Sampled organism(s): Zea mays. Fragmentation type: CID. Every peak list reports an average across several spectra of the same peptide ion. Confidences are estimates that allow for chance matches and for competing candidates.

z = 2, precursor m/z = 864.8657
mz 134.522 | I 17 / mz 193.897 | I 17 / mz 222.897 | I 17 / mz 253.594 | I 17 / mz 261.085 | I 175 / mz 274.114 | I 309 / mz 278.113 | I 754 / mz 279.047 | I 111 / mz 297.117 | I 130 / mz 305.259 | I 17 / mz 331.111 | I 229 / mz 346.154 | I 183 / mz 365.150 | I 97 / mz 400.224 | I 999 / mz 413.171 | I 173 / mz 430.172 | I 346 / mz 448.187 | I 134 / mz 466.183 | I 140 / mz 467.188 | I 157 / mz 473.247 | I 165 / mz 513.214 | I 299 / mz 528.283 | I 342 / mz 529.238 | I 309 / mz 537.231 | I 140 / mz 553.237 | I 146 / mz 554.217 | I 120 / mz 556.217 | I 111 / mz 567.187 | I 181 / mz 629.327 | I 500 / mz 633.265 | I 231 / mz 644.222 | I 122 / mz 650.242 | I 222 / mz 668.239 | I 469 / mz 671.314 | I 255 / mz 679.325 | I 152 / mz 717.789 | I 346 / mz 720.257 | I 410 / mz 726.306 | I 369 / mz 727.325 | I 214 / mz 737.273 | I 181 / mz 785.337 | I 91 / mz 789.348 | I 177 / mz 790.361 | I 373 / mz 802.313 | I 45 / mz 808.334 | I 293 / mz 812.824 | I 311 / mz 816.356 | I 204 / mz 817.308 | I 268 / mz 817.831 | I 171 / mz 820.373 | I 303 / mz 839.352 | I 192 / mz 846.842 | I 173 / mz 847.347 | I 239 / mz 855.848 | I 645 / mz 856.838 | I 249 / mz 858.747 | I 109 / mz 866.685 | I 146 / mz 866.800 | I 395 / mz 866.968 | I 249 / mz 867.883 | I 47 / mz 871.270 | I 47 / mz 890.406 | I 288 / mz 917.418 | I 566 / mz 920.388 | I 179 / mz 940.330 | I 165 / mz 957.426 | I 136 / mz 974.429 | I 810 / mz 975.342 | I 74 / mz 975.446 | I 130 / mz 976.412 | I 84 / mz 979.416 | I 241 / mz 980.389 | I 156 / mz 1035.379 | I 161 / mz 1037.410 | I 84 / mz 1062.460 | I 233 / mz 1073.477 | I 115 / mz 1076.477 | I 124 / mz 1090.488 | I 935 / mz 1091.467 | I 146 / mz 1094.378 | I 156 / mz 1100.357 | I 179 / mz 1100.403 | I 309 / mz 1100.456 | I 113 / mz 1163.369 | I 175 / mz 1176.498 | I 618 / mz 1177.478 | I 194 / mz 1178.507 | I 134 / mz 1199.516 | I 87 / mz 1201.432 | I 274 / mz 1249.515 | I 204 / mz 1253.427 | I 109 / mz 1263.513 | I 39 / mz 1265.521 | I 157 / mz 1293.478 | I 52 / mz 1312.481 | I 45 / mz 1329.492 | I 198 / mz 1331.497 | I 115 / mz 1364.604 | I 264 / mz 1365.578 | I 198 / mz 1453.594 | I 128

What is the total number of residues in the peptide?
The peptide has 15 residues.

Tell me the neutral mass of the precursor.
It is 1727.717 Da, since (m/z − 1.00728) × 2 gives that value.

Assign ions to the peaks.
400.224 y3 +PQR, 528.283 y4 +Q, 629.327 y5 +T, 789.348 y6 +C[Carbamidomethyl], 917.418 y7 +Q, 974.429 y8 +G, 1176.498 y10 +DS, 1263.513 y11 +S, 1364.604 y12 +T, 726.306 y13++ +S, 278.113 b2 +NY, 365.150 b3 +S, 466.183 b4 +T, 553.237 b5 +S, 668.239 b6 +D, 940.330 b9 +SGQ, 1100.403 b10 +C[Carbamidomethyl], 1201.432 b11 +T, 1329.492 b12 +Q, 957.426 y8-NH3, 717.789 y13-NH3++, 261.085 b2-NH3, 448.187 b4-H2O, 650.242 b6-H2O, 737.273 b7-H2O, 1312.481 b12-NH3, 855.848 parent-H2O++, 975.446 y8 iso1

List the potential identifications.
NYSTSDSGQC[Carbamidomethyl]TQPQR - 0.99

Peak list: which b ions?
b2, b3, b4, b5, b6, b9, b10, b11 and b12.

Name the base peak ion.
The identity of the m/z 400.224 peak is y3: the last 3 residues (PQR), charge 1+.

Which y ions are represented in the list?
y3, y4, y5, y6, y7, y8, y10, y11, y12 and y13.

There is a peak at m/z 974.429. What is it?
That peak, m/z 974.429, is y8: the last 8 residues (GQCTQPQR), charge 1+.